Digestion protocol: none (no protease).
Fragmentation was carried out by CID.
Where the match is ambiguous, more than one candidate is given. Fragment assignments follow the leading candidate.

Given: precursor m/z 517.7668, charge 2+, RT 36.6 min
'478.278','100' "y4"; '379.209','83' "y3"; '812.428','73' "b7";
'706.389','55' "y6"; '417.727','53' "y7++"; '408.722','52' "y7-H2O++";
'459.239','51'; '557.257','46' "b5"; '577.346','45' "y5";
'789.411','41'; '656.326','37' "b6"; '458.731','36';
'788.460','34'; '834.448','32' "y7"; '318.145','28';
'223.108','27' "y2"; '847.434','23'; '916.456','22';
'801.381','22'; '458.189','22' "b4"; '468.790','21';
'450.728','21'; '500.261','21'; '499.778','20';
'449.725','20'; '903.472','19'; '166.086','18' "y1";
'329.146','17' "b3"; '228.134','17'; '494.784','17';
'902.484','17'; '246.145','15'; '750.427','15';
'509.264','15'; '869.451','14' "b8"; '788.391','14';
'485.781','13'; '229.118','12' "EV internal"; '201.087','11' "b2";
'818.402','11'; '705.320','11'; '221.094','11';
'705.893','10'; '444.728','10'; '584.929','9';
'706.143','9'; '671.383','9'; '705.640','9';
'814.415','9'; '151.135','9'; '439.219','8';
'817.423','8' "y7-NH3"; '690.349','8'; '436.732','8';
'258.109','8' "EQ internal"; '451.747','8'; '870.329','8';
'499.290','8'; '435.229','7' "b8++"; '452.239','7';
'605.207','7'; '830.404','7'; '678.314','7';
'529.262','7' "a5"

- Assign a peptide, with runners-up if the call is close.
  AEQEVVRGF, 0.99